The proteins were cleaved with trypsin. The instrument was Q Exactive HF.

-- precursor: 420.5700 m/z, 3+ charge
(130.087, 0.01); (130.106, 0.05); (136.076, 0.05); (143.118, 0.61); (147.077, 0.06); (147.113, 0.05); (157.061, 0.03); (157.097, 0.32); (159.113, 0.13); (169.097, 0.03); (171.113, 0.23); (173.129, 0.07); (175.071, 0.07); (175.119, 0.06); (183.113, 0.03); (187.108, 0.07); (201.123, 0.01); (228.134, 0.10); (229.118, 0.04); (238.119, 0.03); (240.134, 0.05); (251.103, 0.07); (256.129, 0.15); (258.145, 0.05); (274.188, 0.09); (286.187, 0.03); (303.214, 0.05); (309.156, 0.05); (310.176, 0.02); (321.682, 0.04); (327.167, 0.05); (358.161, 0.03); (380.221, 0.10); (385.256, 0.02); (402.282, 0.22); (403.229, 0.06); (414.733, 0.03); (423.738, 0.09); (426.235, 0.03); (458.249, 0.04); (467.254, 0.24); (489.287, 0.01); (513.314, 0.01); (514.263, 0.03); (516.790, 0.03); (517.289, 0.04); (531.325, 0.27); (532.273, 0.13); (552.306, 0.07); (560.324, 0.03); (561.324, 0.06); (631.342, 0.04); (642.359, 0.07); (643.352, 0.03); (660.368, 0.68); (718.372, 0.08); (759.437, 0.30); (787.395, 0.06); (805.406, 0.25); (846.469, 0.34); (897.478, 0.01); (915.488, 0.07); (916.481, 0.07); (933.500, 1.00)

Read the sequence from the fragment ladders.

The precursor ion at m/z 420.5700 carries charge 3+, so its neutral mass is 1258.688 Da.

y ions read from the C-terminal end; the starting point is water plus a proton (19.018):
y1 147.113: +128.095 = K
y2 303.214: +156.101 = R
y3 402.282: +99.068 = V
y4 531.325: +129.043 = E
y5 660.368: +129.043 = E
y6 759.437: +99.069 = V
y7 846.469: +87.032 = S
y8 933.500: +87.031 = S
From: last y ion; to: whole peptide (MH+); difference: 326.20 = residues left unassigned

Here is the b series, read from the N-terminus and starting from a proton (1.007):
b? 157.097: +156.090 = a gap consistent with R, or G + V
b? 228.134: +71.037 = A

From b 228.134, y 933.500 and the neutral mass: 99.07 = V

So far the sequence reads (156.090 Da)AVSSVEEVRK, with masses in place of the unread parts.

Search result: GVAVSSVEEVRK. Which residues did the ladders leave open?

Gap 156.090 -> GV (156.090)
The whole peptide comes to 1258.688 Da, against 1258.688 measured.

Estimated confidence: high
Interpreted peaks:
130.087  y1-NH3
143.118  internal-VA-CO
147.077  internal-SS-CO
147.113  y1
157.061  internal-SS-H2O
157.097  b2
159.113  internal-VS-CO
169.097  internal-VS-H2O
171.113  internal-VA
175.071  internal-SS
187.108  internal-VS
201.123  internal-VE-CO
228.134  b3
229.118  internal-VE
240.134  internal-AVS-H2O
258.145  internal-AVS
286.187  y2-NH3
303.214  y2
321.682  y5-H2O^2
358.161  internal-VEE
380.221  y6^2
385.256  y3-NH3
402.282  y3
414.733  y7-H2O^2
423.738  y7^2
458.249  y8-H2O^2
467.254  y8^2
513.314  y4-H2O
514.263  internal-EEVR
516.790  y9^2
517.289  y9^2 M+1
531.325  y4
552.306  y10^2
642.359  y5-H2O
660.368  y5
759.437  y6
846.469  y7
915.488  y8-H2O
916.481  y8-NH3
933.500  y8